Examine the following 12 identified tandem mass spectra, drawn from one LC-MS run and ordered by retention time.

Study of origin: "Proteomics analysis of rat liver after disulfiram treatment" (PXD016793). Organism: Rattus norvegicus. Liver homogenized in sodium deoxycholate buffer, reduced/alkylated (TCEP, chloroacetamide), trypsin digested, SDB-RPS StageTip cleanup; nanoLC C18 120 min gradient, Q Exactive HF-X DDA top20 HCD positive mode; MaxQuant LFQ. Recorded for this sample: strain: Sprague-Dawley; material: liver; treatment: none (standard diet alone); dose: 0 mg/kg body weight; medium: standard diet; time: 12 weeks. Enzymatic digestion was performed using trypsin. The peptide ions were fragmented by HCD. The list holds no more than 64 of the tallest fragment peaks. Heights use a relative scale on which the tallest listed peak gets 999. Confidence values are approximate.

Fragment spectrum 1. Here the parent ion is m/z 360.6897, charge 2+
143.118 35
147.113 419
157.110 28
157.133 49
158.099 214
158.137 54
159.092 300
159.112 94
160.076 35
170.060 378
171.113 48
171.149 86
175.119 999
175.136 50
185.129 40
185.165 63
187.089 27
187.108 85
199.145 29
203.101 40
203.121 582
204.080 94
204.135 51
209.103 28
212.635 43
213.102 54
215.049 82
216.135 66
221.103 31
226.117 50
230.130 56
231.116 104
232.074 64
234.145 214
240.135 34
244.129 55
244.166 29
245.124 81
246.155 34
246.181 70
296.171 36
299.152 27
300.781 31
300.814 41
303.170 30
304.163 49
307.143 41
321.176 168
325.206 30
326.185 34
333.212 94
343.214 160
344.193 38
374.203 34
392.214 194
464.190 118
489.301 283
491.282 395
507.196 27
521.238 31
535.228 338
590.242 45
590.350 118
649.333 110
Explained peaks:
* 147.113 = y1 +K
* 246.181 = y2 +V
* 333.212 = y3 +S
* 489.301 = y5 +GV
* 649.333 = y6 +C[Carbamidomethyl]
* 232.074 = b2 +AC[Carbamidomethyl]
* 204.080 = a2
Call: AC[Carbamidomethyl]GVSVK (confidence 95%)
Mods: carbamidomethylation on C2; From protein: All-trans-retinol 13,14-reductase (Retsat, Q8VHE9); Organism: Rattus norvegicus

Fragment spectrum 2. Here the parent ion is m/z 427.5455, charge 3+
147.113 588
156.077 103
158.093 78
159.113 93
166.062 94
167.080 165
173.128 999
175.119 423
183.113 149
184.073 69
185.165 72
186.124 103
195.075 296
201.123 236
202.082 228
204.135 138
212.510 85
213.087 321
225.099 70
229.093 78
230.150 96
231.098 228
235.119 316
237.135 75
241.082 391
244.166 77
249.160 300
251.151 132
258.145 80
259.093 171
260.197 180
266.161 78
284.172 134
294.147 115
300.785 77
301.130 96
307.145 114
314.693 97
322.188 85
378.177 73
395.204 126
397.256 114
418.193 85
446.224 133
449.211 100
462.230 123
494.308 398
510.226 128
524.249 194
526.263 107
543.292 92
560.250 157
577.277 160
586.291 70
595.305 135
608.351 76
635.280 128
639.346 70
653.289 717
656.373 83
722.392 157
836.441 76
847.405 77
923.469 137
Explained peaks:
* 147.113 = y1 +K
* 260.197 = y2 +L
* 397.256 = y3 +H
* 494.308 = y4 +P
* 608.351 = y5 +N
* 722.392 = y6 +N
* 836.441 = y7 +N
* 923.469 = y8 +S
* 259.093 = b2 +EE
* 241.082 = b2-H2O
* 231.098 = a2
Call: EEVSNNNPHLK (confidence 99%)
Mods: none; From protein: GrpE protein homolog 1, mitochondrial (Grpel1, P97576); Organism: Rattus norvegicus

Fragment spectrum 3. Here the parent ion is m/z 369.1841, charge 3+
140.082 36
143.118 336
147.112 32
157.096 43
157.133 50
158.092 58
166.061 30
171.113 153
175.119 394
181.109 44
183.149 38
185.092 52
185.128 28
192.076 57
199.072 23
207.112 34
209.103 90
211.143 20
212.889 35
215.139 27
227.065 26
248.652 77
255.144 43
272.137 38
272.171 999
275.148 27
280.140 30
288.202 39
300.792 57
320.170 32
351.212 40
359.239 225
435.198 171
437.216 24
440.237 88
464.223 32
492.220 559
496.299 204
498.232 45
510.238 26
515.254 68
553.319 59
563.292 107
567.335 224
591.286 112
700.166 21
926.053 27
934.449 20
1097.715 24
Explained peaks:
* 175.119 = y1 +R
* 272.171 = y2 +P
* 515.254 = y4 +QD
* 320.170 = b2 +RY
* 435.198 = b3 +D
* 492.220 = b4 +G
* 591.286 = b5 +V
* 158.092 = y1-NH3
* 255.144 = y2-NH3
* 498.232 = y4-NH3
* 464.223 = a4
* 563.292 = a5
* 157.096 = internal-GV
Call: RYDGVQDPR (confidence 99%)
Mods: none

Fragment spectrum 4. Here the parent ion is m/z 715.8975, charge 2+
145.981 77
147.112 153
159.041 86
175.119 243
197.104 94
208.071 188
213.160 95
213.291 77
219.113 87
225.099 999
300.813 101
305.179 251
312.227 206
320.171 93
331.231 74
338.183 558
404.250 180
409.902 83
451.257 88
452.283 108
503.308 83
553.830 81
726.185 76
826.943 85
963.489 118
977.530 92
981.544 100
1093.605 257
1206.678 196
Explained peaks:
* 147.112 = y1 +K
* 1093.605 = y9
* 1206.678 = y10 +L
* 225.099 = b2 +SH
* 338.183 = b3 +L
* 451.257 = b4 +L
* 963.489 = y8-NH3
* 320.171 = b3-H2O
* 197.104 = a2
Call: SHLLQLNNHQVK (confidence 90%)
Mods: none

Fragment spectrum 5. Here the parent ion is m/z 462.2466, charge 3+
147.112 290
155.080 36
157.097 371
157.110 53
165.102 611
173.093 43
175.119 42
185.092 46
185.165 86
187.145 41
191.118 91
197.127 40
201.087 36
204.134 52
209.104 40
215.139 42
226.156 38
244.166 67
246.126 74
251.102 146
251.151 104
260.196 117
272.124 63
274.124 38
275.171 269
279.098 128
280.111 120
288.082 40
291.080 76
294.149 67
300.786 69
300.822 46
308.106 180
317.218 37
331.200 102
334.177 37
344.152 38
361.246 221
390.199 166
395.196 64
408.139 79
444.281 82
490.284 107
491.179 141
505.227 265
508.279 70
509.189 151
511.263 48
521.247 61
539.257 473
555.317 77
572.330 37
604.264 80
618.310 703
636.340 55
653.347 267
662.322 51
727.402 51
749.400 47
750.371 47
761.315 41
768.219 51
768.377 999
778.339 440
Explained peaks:
* 147.112 = y1 +K
* 294.149 = y2 +M[Oxidation]
* 395.196 = y3 +T
* 508.279 = y4 +I
* 636.340 = y5 +Q
* 251.151 = b2 +IH
* 539.257 = b6
* 749.400 = b8 +PL
* 331.200 = y3-CH4SO
* 444.281 = y4-CH4SO
* 521.247 = b6-H2O
* 511.263 = a6
Call: IHSSGGPLQITM[Oxidation]K (confidence 99%)
Mods: oxidation on M12; From protein: Phosphopantothenate--cysteine ligase (Ppcs, D4A6X7); Organism: Rattus norvegicus
Apparently also in the isolation window: GVDYETLK, 2+, precursor 462.74. Ions: b2 157.097, y2 260.196, b3 272.124, y3 361.246, y4 490.284, y5 653.347, y6 768.377

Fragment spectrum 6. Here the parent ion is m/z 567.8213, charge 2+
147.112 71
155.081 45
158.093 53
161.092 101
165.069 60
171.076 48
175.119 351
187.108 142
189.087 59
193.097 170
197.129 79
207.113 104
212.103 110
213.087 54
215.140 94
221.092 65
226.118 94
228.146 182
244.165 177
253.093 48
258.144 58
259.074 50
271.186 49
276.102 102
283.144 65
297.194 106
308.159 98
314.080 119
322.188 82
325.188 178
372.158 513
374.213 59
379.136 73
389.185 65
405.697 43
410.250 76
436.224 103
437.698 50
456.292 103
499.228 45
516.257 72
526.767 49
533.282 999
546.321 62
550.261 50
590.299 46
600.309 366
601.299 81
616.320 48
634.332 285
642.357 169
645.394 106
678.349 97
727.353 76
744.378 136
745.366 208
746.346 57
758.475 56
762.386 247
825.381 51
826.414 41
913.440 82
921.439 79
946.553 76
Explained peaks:
* 147.112 = y1 +K
* 546.321 = y5
* 645.394 = y6 +V
* 758.475 = y7 +I
* 946.553 = y9 +ST
* 189.087 = b2 +TS
* 171.076 = b2-H2O
* 161.092 = a2
Call: TSSTIVLQASK (confidence 90%)
Mods: none; From protein: Myosin light chain kinase, smooth muscle (Mylk, D3ZFU9); Organism: Rattus norvegicus

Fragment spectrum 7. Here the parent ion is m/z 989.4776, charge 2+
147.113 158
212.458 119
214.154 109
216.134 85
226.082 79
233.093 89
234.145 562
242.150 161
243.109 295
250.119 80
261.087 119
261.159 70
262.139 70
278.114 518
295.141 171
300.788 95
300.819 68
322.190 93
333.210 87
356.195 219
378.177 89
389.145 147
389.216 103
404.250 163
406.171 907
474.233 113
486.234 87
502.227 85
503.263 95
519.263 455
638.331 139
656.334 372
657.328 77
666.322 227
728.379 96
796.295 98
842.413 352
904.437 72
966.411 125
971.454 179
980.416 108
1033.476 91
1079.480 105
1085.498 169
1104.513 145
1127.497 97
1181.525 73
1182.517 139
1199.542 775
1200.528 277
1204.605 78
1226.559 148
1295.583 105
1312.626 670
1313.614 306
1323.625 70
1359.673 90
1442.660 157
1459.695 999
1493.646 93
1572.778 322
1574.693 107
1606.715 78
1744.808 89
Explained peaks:
* 147.113 = y1 +K
* 234.145 = y2 +S
* 333.210 = y3 +V
* 404.250 = y4 +A
* 656.334 = y6 +HD
* 842.413 = y7 +W
* 971.454 = y8 +E
* 486.234 = y8++
* 1085.498 = y9 +N
* 1199.542 = y10 +N
* 1312.626 = y11 +I
* 1572.778 = y13 +LF
* 278.114 = b2 +YN
* 406.171 = b3 +Q
* 519.263 = b4 +L
* 666.322 = b5 +F
* 1574.693 = b12
* 1744.808 = b14 +AV
* 216.134 = y2-H2O
* 638.331 = y6-H2O
* 1181.525 = y10-H2O
* 1182.517 = y10-NH3
* 1295.583 = y11-NH3
* 261.087 = b2-NH3
* 389.145 = b3-NH3
* 502.227 = b4-NH3
* 1442.660 = b11-NH3
* 250.119 = a2
* 378.177 = a3
* 214.154 = internal-QL-CO
* 242.150 = internal-QL
* 243.109 = internal-NQ
* 261.159 = internal-LF
* 356.195 = internal-NQL
* 389.216 = internal-QLF
* 503.263 = internal-NQLF
Call: YNQLFINNEWHDAVSK (confidence 99%)
Mods: none; From protein: Aldehyde dehydrogenase X, mitochondrial (Aldh1b1, Q66HF8); Organism: Rattus norvegicus

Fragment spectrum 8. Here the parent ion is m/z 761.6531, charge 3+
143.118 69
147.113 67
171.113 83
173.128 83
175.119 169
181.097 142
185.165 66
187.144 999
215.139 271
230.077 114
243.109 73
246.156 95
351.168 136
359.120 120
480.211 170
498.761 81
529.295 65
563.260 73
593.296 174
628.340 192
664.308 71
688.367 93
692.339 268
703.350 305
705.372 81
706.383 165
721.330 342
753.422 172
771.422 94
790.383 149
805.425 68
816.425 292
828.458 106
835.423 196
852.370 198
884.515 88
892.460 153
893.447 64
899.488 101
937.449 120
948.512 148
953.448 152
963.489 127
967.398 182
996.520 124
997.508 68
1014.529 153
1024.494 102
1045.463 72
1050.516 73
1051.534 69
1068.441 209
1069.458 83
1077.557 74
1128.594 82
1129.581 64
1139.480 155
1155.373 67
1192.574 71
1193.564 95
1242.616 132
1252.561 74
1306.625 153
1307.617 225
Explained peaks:
* 175.119 = y1 +R
* 246.156 = y2 +A
* 692.339 = y6
* 805.425 = y7 +L
* 892.460 = y8 +S
* 963.489 = y9 +A
* 243.109 = b2 +NQ
* 628.340 = y6-CH4SO
* 828.458 = y8-CH4SO
Call: NQESC[Carbamidomethyl]GSC[Carbamidomethyl]YSFASLGM[Oxidation]LEAR (confidence 90%)
Mods: carbamidomethylation on C5, carbamidomethylation on C8 and oxidation on M16; From protein: Dipeptidyl peptidase 1 (Ctsc, P80067); Organism: Rattus norvegicus
Apparently also in the isolation window: TLNDELEIIEGM[Oxidation]K, 2+, precursor 760.88. Ions: y1 147.113, b2 215.139, y3 351.168, y4 480.211, y5 593.296, y6 706.383, y7 835.423, y8 948.512, y9 1077.557, y10 1192.574, y11 1306.625

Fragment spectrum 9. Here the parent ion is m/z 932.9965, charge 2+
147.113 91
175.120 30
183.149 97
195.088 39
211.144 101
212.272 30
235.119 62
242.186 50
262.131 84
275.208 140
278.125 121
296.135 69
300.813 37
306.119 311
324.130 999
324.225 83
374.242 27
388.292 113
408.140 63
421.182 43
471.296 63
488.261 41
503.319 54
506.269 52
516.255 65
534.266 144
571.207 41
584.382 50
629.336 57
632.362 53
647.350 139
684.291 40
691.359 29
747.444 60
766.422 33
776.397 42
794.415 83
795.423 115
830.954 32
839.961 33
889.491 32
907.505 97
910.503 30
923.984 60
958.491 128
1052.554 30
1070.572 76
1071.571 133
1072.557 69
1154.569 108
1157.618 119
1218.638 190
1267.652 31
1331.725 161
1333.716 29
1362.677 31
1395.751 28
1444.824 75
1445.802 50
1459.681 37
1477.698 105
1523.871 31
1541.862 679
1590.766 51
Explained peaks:
* 147.113 = y1 +K
* 275.208 = y2 +K
* 388.292 = y3 +L
* 503.319 = y4 +D
* 632.362 = y5 +E
* 795.423 = y6 +Y
* 958.491 = y7 +Y
* 1071.571 = y8 +L
* 1218.638 = y9 +F
* 1331.725 = y10 +L
* 1444.824 = y11 +I
* 1541.862 = y12 +P
* 839.961 = y13++ +H
* 324.130 = b3 +EGH
* 421.182 = b4 +P
* 534.266 = b5 +I
* 647.350 = b6 +L
* 794.415 = b7 +F
* 907.505 = b8 +L
* 1070.572 = b9 +Y
* 1362.677 = b11 +YE
* 1477.698 = b12 +D
* 1590.766 = b13 +L
* 830.954 = y13-H2O++
* 306.119 = b3-H2O
* 516.255 = b5-H2O
* 629.336 = b6-H2O
* 889.491 = b8-H2O
* 1052.554 = b9-H2O
* 1459.681 = b12-H2O
* 296.135 = a3
* 506.269 = a5
* 766.422 = a7
* 923.984 = p-H2O++
* 183.149 = internal-PI-CO
* 195.088 = internal-GH
* 211.144 = internal-PI
* 235.119 = internal-HP
* 242.186 = internal-LK
* 374.242 = internal-ILF
* 408.140 = internal-YED
* 471.296 = internal-PILF
* 571.207 = internal-YYED
* 584.382 = internal-PILFL
* 747.444 = internal-PILFLY
Call: EGHPILFLYYEDLKK (confidence 99%)
Mods: none; From protein: Sulfotransferase 1B1 (Sult1b1, P52847); Organism: Rattus norvegicus

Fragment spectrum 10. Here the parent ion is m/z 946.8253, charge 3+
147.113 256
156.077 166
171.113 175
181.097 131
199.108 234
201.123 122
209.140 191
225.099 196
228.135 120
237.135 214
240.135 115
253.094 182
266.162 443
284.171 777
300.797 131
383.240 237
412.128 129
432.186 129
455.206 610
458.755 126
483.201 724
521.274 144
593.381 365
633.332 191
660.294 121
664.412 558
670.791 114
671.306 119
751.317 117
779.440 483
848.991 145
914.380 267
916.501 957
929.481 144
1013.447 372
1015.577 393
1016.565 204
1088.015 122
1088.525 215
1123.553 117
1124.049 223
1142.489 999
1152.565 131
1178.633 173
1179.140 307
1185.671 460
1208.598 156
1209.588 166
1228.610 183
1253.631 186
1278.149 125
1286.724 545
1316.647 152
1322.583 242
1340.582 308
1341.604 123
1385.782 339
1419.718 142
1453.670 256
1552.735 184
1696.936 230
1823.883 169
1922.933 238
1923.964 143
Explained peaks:
* 147.113 = y1 +K
* 284.171 = y2 +H
* 383.240 = y3 +V
* 593.381 = y5 +PI
* 664.412 = y6 +A
* 779.440 = y7 +D
* 916.501 = y8 +H
* 458.755 = y8++
* 1015.577 = y9 +V
* 1185.671 = y11 +GL
* 1286.724 = y12 +T
* 1385.782 = y13 +V
* 848.991 = y16++ +PTI
* 1178.633 = y22++
* 483.201 = b4
* 751.317 = b7 +PGN
* 914.380 = b8 +Y
* 1013.447 = b9 +V
* 1142.489 = b10 +E
* 1340.582 = b12 +PT
* 670.791 = b12++
* 1453.670 = b13 +I
* 1552.735 = b14 +V
* 1823.883 = b17 +TGL
* 1922.933 = b18 +V
* 1088.015 = b20++ +HD
* 1123.553 = b21++ +A
* 1228.610 = b23++ +PI
* 1278.149 = b24++ +V
* 266.162 = y2-H2O
* 1322.583 = b12-H2O
* 455.206 = a4
* 171.113 = internal-GL
* 181.097 = internal-PT-H2O
* 199.108 = internal-PT
* 201.123 = internal-VT
* 209.140 = internal-VH-CO
* 225.099 = internal-DH-CO
* 237.135 = internal-VH
* 253.094 = internal-DH
* 432.186 = internal-PGNY
* 660.294 = internal-PGNYVE
* 1088.525 = b20++ iso1
* 1124.049 = b21++ iso1
* 1179.140 = y22++ iso1
Call: VMDHPGNYVEPTIVTGLVHDAPIVHK (confidence 99%)
Mods: none; From protein: Alpha-aminoadipic semialdehyde dehydrogenase (Aldh7a1, Q64057); Organism: Rattus norvegicus

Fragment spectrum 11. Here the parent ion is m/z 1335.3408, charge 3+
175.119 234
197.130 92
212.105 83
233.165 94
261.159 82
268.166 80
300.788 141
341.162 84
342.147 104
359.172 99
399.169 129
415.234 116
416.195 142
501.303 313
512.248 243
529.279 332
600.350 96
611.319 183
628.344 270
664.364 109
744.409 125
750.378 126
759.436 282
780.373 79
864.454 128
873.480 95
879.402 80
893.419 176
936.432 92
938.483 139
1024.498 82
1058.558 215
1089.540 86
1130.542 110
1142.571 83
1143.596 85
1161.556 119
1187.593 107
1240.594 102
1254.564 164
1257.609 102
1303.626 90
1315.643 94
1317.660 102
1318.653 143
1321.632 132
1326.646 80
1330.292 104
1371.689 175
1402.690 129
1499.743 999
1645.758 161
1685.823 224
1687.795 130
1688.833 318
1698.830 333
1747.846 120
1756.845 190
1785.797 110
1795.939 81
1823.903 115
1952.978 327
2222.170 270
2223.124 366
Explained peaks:
* 501.303 = y4
* 664.364 = y5 +Y
* 864.454 = y7 +EA
* 1645.758 = y13
* 1688.833 = y29++
* 212.105 = b2 +NP
* 359.172 = b3 +F
* 416.195 = b4 +G
* 529.279 = b5 +L
* 628.344 = b6 +V
* 341.162 = b3-H2O
* 342.147 = b3-NH3
* 399.169 = b4-NH3
* 512.248 = b5-NH3
* 611.319 = b6-NH3
* 600.350 = a6
* 415.234 = internal-PFGL
Call: NPFGLVPVLENTQGHLITESVITC[Carbamidomethyl]EYLDEAYPEKK (confidence 90%)
Mods: carbamidomethylation on C24; From protein: Glutathione S-transferase omega-1 (Gsto1, Q9Z339); Organism: Rattus norvegicus

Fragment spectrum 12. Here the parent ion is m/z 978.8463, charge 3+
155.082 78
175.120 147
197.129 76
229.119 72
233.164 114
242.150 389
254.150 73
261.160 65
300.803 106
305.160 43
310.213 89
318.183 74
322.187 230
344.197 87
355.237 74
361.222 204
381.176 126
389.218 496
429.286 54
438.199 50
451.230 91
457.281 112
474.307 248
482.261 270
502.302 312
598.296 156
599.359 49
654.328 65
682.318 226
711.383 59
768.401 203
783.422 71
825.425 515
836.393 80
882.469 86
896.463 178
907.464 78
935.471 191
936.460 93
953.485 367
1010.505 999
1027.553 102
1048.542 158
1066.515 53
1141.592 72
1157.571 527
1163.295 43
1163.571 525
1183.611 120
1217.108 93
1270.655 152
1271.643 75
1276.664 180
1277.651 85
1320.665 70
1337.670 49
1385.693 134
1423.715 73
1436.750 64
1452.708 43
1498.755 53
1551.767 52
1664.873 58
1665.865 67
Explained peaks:
* 175.120 = y1 +R
* 322.187 = y2 +F
* 451.230 = y3 +E
* 598.296 = y4 +F
* 711.383 = y5 +L
* 768.401 = y6 +G
* 825.425 = y7 +G
* 896.463 = y8 +A
* 953.485 = y9 +G
* 1010.505 = y10 +G
* 1157.571 = y11 +F
* 1270.655 = y12 +L
* 1385.693 = y13 +D
* 1498.755 = y14 +I
* 1217.108 = y24++
* 242.150 = b3 +GAL
* 389.218 = b4 +F
* 502.302 = b5 +L
* 599.359 = b6 +P
* 882.469 = b9 +PGE
* 1183.611 = b12 +GPF
* 1337.670 = b14 +PG
* 1436.750 = b15 +V
* 1664.873 = b17 +ID
* 305.160 = y2-NH3
* 935.471 = y9-H2O
* 936.460 = y9-NH3
* 361.222 = a4
* 474.307 = a5
* 155.082 = internal-PG
* 229.119 = internal-ID
* 233.164 = internal-LF-CO
* 254.150 = internal-PGV
* 261.160 = internal-LF
* 318.183 = internal-LFG
* 381.176 = internal-PPGE
* 438.199 = internal-PPGEG
* 482.261 = internal-PGVID
* 1665.865 = b17 iso1
Call: GALFLPPGEGPFPGVIDLFGGAGGLFEFR (confidence 99%)
Mods: none; From protein: Bile acid-CoA:amino acid N-acyltransferase (Baat, Q63276); Organism: Rattus norvegicus